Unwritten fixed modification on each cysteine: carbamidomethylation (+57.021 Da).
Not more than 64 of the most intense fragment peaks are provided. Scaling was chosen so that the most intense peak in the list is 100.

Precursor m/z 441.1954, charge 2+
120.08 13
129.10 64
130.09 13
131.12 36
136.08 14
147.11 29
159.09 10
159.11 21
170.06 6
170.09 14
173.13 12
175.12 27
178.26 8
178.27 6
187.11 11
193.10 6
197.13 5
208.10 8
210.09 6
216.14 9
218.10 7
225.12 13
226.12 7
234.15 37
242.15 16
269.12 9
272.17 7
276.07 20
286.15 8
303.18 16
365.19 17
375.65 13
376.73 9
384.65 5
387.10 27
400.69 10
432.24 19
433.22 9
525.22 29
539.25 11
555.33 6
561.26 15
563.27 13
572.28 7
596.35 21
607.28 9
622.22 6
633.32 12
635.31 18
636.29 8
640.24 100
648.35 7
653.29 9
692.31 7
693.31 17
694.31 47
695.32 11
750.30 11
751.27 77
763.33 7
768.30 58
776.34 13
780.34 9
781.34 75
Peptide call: LQDCMSK
Confidence in the match: 0.99
Mods: only the fixed ones; Calculated monoisotopic mass: 880.3783 Da; Mass error: -2.3 ppm; Share of listed intensity explained: 41%; From protein: Glutaminase liver isoform, mitochondrial (Gls2, Q571F8); Organism: Mus musculus; Precursor neutral mass: 880.376 Da
Identified fragments: 640.24 [y5] | 751.27 [y6-NH3] | 129.10 [y1-H2O] | 768.30 [y6] | 234.15 [y2] | 525.22 [y4] | 147.11 [y1] | 365.19 [y3] | 242.15 [b2] | 130.09 [y1-NH3] | 375.65 [y6-H2O^2] | 225.12 [b2-NH3] | 216.14 [y2-H2O] | 384.65 [y6^2]

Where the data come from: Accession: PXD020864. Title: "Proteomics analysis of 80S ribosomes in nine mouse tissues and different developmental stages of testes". Sample: Mus musculus. Recorded for this sample: material: liver; time: adult; extract: 80S ribosome (monosome) proteins. Protease: trypsin. Run on Orbitrap Fusion Lumos, fragmented with HCD.